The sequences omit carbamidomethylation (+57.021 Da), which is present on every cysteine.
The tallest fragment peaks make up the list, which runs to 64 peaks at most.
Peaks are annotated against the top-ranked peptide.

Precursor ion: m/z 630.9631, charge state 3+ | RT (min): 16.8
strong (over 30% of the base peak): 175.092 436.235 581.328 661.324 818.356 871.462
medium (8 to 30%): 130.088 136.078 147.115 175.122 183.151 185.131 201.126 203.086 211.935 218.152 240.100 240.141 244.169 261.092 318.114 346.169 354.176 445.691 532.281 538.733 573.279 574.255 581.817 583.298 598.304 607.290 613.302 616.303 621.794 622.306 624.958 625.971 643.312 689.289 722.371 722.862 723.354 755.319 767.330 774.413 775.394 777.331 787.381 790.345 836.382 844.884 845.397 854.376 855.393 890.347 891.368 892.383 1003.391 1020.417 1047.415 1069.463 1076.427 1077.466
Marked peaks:
y1: 147.115
y2: 218.152
y5: 532.281
y6: 661.324
y7: 774.413
y8: 871.462
y8++: 436.235
y11++: 622.306
y14++: 787.381
y15++: 844.884
b2: 203.086
b3: 318.114
b7: 777.331
b8: 891.368
b9: 1020.417
y1-NH3: 130.088
y2-NH3: 201.126
y6-H2O: 643.312
y11-H2O++: 613.302
y15-NH3++: 836.382
b9-NH3: 1003.391
a2: 175.092
prec-H2O+++: 624.958
Likeliest peptide: AMDDKSENEPIENEAAK, probability 99%
Mods: none; Formula: C76H123N21O33S; Theoretical neutral mass: 1889.8313 Da; Matched intensity: 49%; Cleavages seen: 11 of 16; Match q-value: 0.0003; Species: Homo sapiens; Measured neutral mass: 1889.867 Da; Stretches of unproven order: A1-M2, D4-S6, N13-A15

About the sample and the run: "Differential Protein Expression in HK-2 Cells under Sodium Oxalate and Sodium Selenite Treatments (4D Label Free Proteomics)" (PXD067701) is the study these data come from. This sample is of Homo sapiens origin. Conditions of this sample: strain: HK-2; material: cells; treatment: sodium oxalate. The peptides come from proteins digested with trypsin. Tandem mass spectra were obtained on Q Exactive by means of HCD fragmentation.